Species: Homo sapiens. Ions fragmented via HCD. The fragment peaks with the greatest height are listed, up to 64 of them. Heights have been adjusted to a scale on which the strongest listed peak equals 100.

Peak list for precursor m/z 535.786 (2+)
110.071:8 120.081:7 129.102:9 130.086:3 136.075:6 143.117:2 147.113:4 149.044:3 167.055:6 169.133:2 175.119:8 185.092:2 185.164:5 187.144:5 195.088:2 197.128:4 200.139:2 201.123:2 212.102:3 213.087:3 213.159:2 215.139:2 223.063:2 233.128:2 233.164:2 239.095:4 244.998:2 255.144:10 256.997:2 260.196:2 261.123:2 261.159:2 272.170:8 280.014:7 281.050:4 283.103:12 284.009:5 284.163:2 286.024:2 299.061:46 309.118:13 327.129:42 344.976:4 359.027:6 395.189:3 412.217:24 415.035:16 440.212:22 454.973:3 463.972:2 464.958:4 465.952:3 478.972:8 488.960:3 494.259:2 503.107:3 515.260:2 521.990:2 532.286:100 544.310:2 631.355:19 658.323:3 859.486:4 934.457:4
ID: (pyro)-QTNLVPYPR
Estimated probability: 0.99
Not ruled out: -
Molecular formula: C49H75N13O14; Calculated monoisotopic mass: 1069.5556 Da; Intensity explained: 55%; Backbone bonds with an ion: 6 of 8; Precursor neutral mass: 1069.557 Da; Residues the ladder does not order: Q1-T2, P6-Y7
Ions assigned: [(136.075, "immonium Y"), (169.133, "int VP-28"), (175.119, "y1"), (185.092, "a2"), (185.164, "int LV-28"), (197.128, "int VP"), (213.087, "b2"), (213.159, "int LV"), (233.128, "int PY-28"), (255.144, "y2-17"), (261.123, "int PY"), (272.170, "y2"), (309.118, "b3-18"), (327.129, "b3"), (412.217, "a4"), (440.212, "b4"), (515.260, "y4-17"), (532.286, "y4"), (631.355, "y5")]